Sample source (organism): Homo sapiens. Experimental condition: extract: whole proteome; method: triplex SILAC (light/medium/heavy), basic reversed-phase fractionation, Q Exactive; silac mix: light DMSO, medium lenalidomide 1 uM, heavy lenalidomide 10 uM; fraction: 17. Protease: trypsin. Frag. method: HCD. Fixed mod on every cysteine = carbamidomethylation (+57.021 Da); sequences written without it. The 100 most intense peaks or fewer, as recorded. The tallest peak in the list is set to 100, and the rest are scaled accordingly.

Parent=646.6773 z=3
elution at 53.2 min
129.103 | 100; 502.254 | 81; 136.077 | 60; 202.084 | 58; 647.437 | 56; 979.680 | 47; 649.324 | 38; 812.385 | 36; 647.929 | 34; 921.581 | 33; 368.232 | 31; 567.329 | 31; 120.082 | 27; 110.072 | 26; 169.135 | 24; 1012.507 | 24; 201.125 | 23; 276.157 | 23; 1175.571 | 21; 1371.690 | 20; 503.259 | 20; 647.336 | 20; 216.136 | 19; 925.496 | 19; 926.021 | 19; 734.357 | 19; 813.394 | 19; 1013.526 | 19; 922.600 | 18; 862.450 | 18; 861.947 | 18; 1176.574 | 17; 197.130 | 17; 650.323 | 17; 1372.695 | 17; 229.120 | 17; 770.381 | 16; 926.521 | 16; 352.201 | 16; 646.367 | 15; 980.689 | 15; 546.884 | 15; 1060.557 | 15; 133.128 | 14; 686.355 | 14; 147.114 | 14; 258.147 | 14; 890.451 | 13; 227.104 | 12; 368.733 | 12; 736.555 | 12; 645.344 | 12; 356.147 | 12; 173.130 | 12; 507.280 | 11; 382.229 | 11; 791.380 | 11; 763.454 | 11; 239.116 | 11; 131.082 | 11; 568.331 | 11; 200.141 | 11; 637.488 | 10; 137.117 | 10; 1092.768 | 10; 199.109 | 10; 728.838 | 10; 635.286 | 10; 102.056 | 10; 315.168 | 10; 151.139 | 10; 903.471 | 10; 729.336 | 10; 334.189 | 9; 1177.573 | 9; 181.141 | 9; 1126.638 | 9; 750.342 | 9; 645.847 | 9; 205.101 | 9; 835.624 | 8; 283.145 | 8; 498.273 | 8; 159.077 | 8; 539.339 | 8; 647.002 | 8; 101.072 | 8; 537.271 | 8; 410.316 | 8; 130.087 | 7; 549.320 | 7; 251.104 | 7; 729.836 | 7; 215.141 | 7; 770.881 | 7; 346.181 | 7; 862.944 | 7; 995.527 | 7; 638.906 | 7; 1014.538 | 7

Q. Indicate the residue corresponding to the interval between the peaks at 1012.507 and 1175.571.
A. Taking the difference yields 163.064, in agreement with tyrosine (Y), residue mass 163.063.

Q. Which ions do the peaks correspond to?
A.
y1 +K	147.114
y2 +E	276.157
y4 +PE	502.254
y5 +F	649.324
y6 +Y	812.385
y8 +SL	1012.507
y9 +Y	1175.571
y11 +PV	1371.690
y11^2	686.355
y13^3 +TH	537.271
y14^2 +I	861.947
b2 +SK	216.136
b5 +ITH	567.329
b7 +PV	763.454
b7^2	382.229
b9^2 +YS	507.280
b10 +L	1126.638
y1-H2O	129.103
y1-NH3	130.087
y2-H2O	258.147
b2-NH3	199.109
b5-H2O	549.320
b9-H2O	995.527
b9-H2O^2	498.273
internal-HPV	334.189
internal-ITH	352.201
internal-PEE	356.147
immonium E	102.056
immonium H	110.072
immonium F	120.082
immonium Y	136.077
y4 iso1	503.259
b5 iso1	568.331
y5 iso1	650.323
y6 iso1	813.394
y14^2 iso1	862.450
y14^2 iso2	862.944
y9 iso1	1176.574
y9 iso2	1177.573
y11 iso1	1372.695

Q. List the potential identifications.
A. SKITHPVYSLYFPEEK
ID confidence: 0.99